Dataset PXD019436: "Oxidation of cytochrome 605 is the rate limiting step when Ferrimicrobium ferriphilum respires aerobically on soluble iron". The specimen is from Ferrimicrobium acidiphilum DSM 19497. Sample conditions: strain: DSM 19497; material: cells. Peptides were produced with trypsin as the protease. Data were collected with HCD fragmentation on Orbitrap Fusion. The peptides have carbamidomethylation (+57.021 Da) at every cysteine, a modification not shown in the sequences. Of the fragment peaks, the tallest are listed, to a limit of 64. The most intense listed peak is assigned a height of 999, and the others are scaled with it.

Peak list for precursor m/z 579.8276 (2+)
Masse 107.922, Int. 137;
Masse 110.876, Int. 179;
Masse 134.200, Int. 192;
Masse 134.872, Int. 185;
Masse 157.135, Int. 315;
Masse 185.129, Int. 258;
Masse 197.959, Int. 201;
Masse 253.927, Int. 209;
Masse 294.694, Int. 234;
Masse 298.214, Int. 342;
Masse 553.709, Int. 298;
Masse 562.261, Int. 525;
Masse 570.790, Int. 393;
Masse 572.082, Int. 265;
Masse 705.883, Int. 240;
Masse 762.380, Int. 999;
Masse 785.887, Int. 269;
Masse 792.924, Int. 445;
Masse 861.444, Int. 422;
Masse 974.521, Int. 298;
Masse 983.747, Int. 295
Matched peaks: 562.261 = y6; 762.380 = y8; 861.444 = y9; 974.521 = y10; 185.129 = b2; 298.214 = b3; 157.135 = a2
Putative IDs:
1) AILVTVGASDGR (90%)
Mods: none
Chemical formula: C49H87N15O17
Monoisotopic mass: 1157.6404 Da
Explained intensity: 47%
Cleavages seen: 4 of 11
From protein: Aspartyl/glutamyl-tRNA(Asn/Gln) amidotransferase subunit B (gatB, A0A0D8FYL8)
Protein's organism: Ferrimicrobium acidiphilum
Observed mass: 1157.641 Da
Order taken from the database: A1-I2, T5-V6, G7-R12